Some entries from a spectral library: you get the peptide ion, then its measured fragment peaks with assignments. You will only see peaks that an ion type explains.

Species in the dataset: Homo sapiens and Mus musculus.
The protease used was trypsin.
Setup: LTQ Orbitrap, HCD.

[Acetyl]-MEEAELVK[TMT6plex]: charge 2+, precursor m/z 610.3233
146.063 156 a1
173.092 35 internal EA-CO
174.058 389 b1
183.076 53 internal EA-H2O
201.087 149 internal EA
230.170 303 whole tag
231.097 65 internal EE-CO
241.081 216 internal EE-H2O
259.092 499 internal EE
303.100 443 b2
312.119 116 internal EEA-H2O
314.171 21 internal AEL
330.129 136 internal EEA
376.275 999 y1
404.148 24 a3
432.143 460 b3
459.171 36 internal EEAE
475.343 799 y2
503.180 195 b4
588.427 413 y3
699.458 59 y4-H2O
717.469 278 y4
788.506 179 y5
917.548 29 y6
Posterior probability: 99%

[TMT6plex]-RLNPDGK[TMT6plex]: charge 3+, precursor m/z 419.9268
193.639 186 b1++
213.086 139 internal PD
230.170 558 whole tag
307.203 141 b3++
323.192 113 y4++
376.276 123 y1
386.271 121 b1
413.243 518 b5++
433.297 999 y2
482.329 374 b2-NH3
499.356 110 b2
530.314 111 y3-H2O
548.324 567 y3
596.372 666 b3-NH3
613.398 115 b3
645.377 283 y4
808.451 101 b5-NH3
825.478 126 b5
Posterior probability: 99%

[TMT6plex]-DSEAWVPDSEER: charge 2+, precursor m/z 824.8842
158.092 195 y1-NH3
159.091 232 imm W
175.119 999 y1
213.086 189 internal PD
217.081 195 internal SE
230.170 687 whole tag
287.134 148 y2-NH3
300.118 151 internal PDS
304.161 608 y2
345.197 311 b1
404.234 131 a2
429.161 114 internal PDSE
432.229 195 b2
520.235 836 y4
533.276 259 a3
561.271 650 b3
604.313 197 a4
632.308 925 b4
715.288 144 y6-NH3
732.314 271 y6
790.392 337 a5
818.387 423 b5
917.456 152 b6
Posterior probability: 99%